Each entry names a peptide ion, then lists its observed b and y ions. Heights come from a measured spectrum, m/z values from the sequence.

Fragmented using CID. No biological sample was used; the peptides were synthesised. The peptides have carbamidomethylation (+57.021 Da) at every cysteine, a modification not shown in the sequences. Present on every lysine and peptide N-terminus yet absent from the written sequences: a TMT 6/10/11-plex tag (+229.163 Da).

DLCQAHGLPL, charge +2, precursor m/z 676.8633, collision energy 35
229.155 ... 5 <y2>
345.197 ... 2 <b1>
477.737 ... 15 <b6^2+>
506.248 ... 71 <b7^2+>
536.319 ... 2 <y5>
562.790 ... 100 <b8^2+>
611.316 ... 2 <b9^2+>
746.370 ... 3 <b4>
817.408 ... 10 <b5>
954.466 ... 4 <b6>
1011.488 ... 2 <b7>
1124.572 ... 12 <b8>

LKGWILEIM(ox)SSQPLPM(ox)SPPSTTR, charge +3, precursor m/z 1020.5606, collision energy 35
343.254 ... 2 <b1>
377.214 ... 2 <y3>
472.310 ... 2 <b4^2+>
495.240 ... 12 <y9^2+>
528.852 ... 3 <b5^2+>
561.299 ... 5 <y5>
585.394 ... 3 <b6^2+>
600.308 ... 9 <y11^2+>
649.915 ... 8 <b7^2+>
658.352 ... 18 <y6>
664.337 ... 3 <y12^2+>
700.512 ... 3 <b2>
706.458 ... 14 <b8^2+>
707.853 ... 6 <y13^2+>
745.384 ... 11 <y7>
751.369 ... 5 <y14^2+>
757.534 ... 2 <b3>
779.975 ... 14 <b9^2+>
823.491 ... 11 <b10^2+>
824.887 ... 8 <y15^2+>
867.007 ... 8 <b11^2+>
881.429 ... 3 <y16^2+>
892.419 ... 3 <y8>
931.036 ... 66 <b12^2+>
943.613 ... 5 <b4>
945.950 ... 6 <y17^2+>
979.563 ... 8 <b13^2+>
989.472 ... 100 <y9>
1002.492 ... 58 <y18^2+>
1036.105 ... 38 <b14^2+>
1056.697 ... 5 <b5>
1059.035 ... 3 <y19^2+>
1102.556 ... 3 <y10>
1158.149 ... 5 <b16^2+>
1169.781 ... 8 <b6>
1180.585 ... 2 <y21^2+>
1199.609 ... 52 <y11>
1201.665 ... 31 <b17^2+>
1298.824 ... 5 <b7>
1327.667 ... 5 <y12>
1342.234 ... 2 <b20^2+>
1392.758 ... 3 <b21^2+>
1411.908 ... 8 <b8>
1414.699 ... 3 <y13>
1443.281 ... 3 <b22^2+>
1501.732 ... 3 <y14>
1558.943 ... 3 <b9>
1648.767 ... 3 <y15>
1733.007 ... 2 <b11>
1861.066 ... 5 <b12>

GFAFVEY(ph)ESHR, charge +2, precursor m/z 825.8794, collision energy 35
287.192 ... 17 <b1>
312.178 ... 13 <y2>
386.145 ... 1 <y5^2+>
399.210 ... 41 <y3>
434.260 ... 48 <b2>
450.666 ... 1 <y6^2+>
500.200 ... 2 <y7^2+>
505.297 ... 71 <b3>
528.253 ... 16 <y4>
573.734 ... 4 <y8^2+>
609.253 ... 2 <y9^2+>
652.366 ... 79 <b4>
682.787 ... 3 <y10^2+>
738.824 ... 19 <b10^2+>
751.434 ... 65 <b5>
771.282 ... 61 <y5>
880.477 ... 100 <b6>
900.325 ... 37 <y6>
999.393 ... 55 <y7>
1123.506 ... 20 <b7>
1146.462 ... 76 <y8>
1217.499 ... 44 <y9>
1252.549 ... 64 <b8>
1339.581 ... 11 <b9>
1364.567 ... 16 <y10>
1476.640 ... 34 <b10>

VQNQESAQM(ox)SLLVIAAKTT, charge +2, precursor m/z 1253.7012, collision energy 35
457.297 ... 9 <b2>
571.340 ... 17 <b3>
578.371 ... 28 <y3>
649.408 ... 43 <y4>
699.399 ... 32 <b4>
720.445 ... 96 <y5>
796.468 ... 4 <y13^2+>
828.441 ... 58 <b5>
833.529 ... 91 <y6>
915.473 ... 38 <b6>
932.598 ... 58 <y7>
968.535 ... 17 <y16^2+>
986.510 ... 45 <b7>
1025.556 ... 8 <y17^2+>
1045.682 ... 45 <y8>
1089.586 ... 4 <y18^2+>
1114.569 ... 64 <b8>
1143.648 ... 100 <b17^2+>
1158.766 ... 28 <y9>
1194.172 ... 96 <b18^2+>
1245.798 ... 4 <y10>
1261.604 ... 2 <b9>
1348.636 ... 8 <b10>
1392.833 ... 13 <y11>
1461.720 ... 21 <b11>
1520.892 ... 9 <y12>
1574.805 ... 38 <b12>
1591.929 ... 8 <y13>
1673.873 ... 45 <b13>
1678.961 ... 21 <y14>
1786.957 ... 42 <b14>
1808.004 ... 9 <y15>
1857.994 ... 13 <b15>
1929.031 ... 9 <b16>
1936.062 ... 2 <y16>

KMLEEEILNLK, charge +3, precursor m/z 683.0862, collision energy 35
294.218 ... 2 <b1^2+>
359.738 ... 4 <b2^2+>
376.276 ... 18 <y1>
416.280 ... 6 <b3^2+>
480.801 ... 15 <b4^2+>
489.360 ... 17 <y2>
545.323 ... 19 <b5^2+>
587.428 ... 3 <b1>
603.403 ... 37 <y3>
609.844 ... 100 <b6^2+>
666.386 ... 70 <b7^2+>
716.487 ... 30 <y4>
718.469 ... 2 <b2>
722.928 ... 46 <b8^2+>
779.949 ... 43 <b9^2+>
829.571 ... 8 <y5>
831.553 ... 1 <b3>
836.491 ... 15 <b10^2+>
958.613 ... 4 <y6>
960.595 ... 2 <b4>
1087.656 ... 3 <y7>
1089.638 ... 2 <b5>
1216.699 ... 1 <y8>
1218.680 ... 3 <b6>
1331.765 ... 2 <b7>

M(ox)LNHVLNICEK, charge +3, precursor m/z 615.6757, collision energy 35
333.178 ... 4 <y3^2+>
371.199 ... 81 <b4^2+>
376.276 ... 27 <y1>
377.206 ... 5 <b1>
389.720 ... 3 <y4^2+>
420.734 ... 2 <b5^2+>
446.742 ... 4 <y5^2+>
477.276 ... 2 <b6^2+>
490.290 ... 2 <b2>
503.284 ... 9 <y6^2+>
505.318 ... 32 <y2>
534.297 ... 2 <b7^2+>
552.818 ... 5 <y7^2+>
590.839 ... 63 <b8^2+>
604.333 ... 23 <b3>
665.349 ... 100 <y3>
670.854 ... 20 <b9^2+>
678.369 ... 2 <y9^2+>
734.911 ... 1 <y10^2+>
735.376 ... 21 <b10^2+>
741.392 ... 24 <b4>
778.433 ... 29 <y4>
840.460 ... 10 <b5>
892.476 ... 43 <y5>
953.544 ... 3 <b6>
1005.560 ... 34 <y6>
1067.587 ... 1 <b7>
1104.628 ... 2 <y7>